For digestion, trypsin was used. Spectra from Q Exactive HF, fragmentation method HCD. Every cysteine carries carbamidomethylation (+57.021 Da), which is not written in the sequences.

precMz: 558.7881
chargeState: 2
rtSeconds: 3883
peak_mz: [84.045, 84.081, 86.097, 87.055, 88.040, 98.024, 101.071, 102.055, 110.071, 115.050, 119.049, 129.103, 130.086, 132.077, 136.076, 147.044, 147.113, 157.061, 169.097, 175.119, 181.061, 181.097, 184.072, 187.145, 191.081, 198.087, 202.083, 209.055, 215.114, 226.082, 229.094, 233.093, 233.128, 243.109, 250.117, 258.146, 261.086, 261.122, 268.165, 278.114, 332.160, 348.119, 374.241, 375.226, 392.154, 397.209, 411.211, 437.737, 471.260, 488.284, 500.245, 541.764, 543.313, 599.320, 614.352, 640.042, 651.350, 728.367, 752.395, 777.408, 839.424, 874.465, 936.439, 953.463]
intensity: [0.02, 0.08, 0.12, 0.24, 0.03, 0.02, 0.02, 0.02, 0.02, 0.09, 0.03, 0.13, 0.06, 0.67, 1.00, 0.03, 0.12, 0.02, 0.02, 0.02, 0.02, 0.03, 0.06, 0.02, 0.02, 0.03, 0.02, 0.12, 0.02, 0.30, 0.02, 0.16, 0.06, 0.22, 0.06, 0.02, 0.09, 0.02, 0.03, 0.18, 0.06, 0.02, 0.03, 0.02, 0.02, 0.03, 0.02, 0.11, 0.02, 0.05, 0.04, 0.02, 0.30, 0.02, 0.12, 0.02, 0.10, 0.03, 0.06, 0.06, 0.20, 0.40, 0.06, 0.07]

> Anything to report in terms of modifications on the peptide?
None.

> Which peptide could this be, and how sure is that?
NQPYAPAVEK, 99%

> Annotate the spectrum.
84.05: Imm-E-H2O
84.08: Imm-K-NH3
87.06: a1
101.07: Imm-Q
102.06: Imm-E
129.10: y1-H2O
130.09: y1-NH3
136.08: Imm-Y
147.11: y1
169.10: AP internal
215.11: a2
226.08: b2-NH3
233.13: PY-CO internal
243.11: b2
258.15: y2-H2O
261.12: PY internal
268.17: PAV internal
332.16: PYA internal
375.23: y3
397.21: PAVE internal
437.74: y8 2+
543.31: y5
599.32: PYAPAV internal
614.35: y6
777.41: y7
874.47: y8

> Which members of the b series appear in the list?
b2.

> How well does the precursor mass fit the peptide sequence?
The calculated m/z is 558.7878, so the error is +0.5 ppm.